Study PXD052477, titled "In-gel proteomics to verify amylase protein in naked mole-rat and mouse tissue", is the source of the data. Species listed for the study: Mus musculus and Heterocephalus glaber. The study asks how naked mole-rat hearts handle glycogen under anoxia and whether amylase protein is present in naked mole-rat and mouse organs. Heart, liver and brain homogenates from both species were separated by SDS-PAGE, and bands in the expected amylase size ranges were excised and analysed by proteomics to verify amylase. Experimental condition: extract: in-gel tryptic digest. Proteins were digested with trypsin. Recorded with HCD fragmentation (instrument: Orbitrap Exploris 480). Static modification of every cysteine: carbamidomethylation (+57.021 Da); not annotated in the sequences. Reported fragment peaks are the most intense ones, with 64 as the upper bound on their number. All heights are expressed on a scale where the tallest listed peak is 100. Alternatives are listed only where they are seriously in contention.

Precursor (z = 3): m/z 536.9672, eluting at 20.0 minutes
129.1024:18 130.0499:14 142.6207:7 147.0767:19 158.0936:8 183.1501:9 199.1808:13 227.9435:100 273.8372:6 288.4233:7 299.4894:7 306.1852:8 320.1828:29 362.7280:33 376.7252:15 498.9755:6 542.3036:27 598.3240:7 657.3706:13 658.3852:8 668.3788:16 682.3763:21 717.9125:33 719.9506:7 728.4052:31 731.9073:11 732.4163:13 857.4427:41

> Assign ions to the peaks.
* 147.08 = y(1) +Q
* 657.37 = y(6)
* 728.41 = y(7) +A
* 857.44 = y(8) +E
* 542.30 = b(5)
* 320.18 = b(6)++ +P
* 376.73 = b(7)++ +L
* 598.32 = b(11)++
* 682.38 = b(13)++ +PA
* 731.91 = b(14)++ +V
* 130.05 = y(1)-NH3

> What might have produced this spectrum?
KRGAEPLEASRPAVQ (prob. 99%)

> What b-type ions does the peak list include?
b5, b6, b7, b11, b13 and b14.